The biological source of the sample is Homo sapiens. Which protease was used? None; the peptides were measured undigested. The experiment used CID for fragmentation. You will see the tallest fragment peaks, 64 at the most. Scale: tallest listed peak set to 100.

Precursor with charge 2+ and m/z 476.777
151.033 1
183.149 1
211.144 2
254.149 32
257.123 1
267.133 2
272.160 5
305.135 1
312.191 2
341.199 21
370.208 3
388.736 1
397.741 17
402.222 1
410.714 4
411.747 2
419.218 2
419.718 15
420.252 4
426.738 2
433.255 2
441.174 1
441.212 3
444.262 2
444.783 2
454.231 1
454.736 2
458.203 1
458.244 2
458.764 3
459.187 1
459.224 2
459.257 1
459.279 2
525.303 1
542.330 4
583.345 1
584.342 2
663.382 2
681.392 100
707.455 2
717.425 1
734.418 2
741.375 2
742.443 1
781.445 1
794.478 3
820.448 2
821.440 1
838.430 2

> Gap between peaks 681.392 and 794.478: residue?
Taking the difference yields 113.086, in agreement with leucine or isoleucine (L/I), residue mass 113.084.

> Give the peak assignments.
257.123 is y2 +TH | 370.208 is y3 +L | 584.342 is y5 +TI | 681.392 is y6 +P | 341.199 is y6²⁺ | 794.478 is y7 +I | 397.741 is y7²⁺ | 272.160 is b3 +ASI | 583.345 is b6 +PTI | 663.382 is y6-H2O | 388.736 is y7-H2O²⁺ | 254.149 is b3-H2O | 183.149 is internal-IP-CO | 211.144 is internal-IP | 312.191 is internal-IPT

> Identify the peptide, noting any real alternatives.
ASIPTILTH - almost certain

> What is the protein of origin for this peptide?
Mediator of RNA polymerase II transcription subunit 14 (MED14, O60244), residues 1171 to 1179.

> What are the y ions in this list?
y2, y3, y5, y6 and y7.

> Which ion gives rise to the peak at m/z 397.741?
Peak at m/z 397.741, assigned y7²⁺: the last 7 residues (IPTILTH), charge 2+.